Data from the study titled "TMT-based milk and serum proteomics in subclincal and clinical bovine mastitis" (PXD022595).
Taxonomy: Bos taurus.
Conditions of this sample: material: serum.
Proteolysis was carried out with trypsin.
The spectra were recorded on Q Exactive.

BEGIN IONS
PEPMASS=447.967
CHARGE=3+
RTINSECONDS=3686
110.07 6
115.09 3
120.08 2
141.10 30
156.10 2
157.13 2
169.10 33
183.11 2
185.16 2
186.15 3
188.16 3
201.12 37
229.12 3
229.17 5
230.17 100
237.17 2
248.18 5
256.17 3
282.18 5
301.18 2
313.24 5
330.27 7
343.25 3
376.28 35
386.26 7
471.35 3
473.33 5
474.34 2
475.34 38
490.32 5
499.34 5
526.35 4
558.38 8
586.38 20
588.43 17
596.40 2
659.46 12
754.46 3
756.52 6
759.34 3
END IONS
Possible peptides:
- DLK(tmt)PAIVK(tmt) [almost certain]
Formula: C57[13C]8H114N12[15N]2O15
Explained intensity: 80%
Backbone bonds with an ion: 6 of 7
Protein match: Alpha-2-macroglobulin (A2M, Q7SIH1)
Species: Bos taurus
Precursor neutral mass: 1340.879 Da
Order not shown by the fragments: D1-L2
Labelled peaks: y1 376.28, y2 475.34, y3 588.43, y4 659.46, y5 756.52, b2 229.12, b3 586.38, b5 754.46, a2 201.12, a3 558.38, PA-CO internal 141.10, PA internal 169.10, PAI internal 282.18, LK(tmt) internal 471.35, K(tmt)PA internal 526.35, cleaved tag 230.17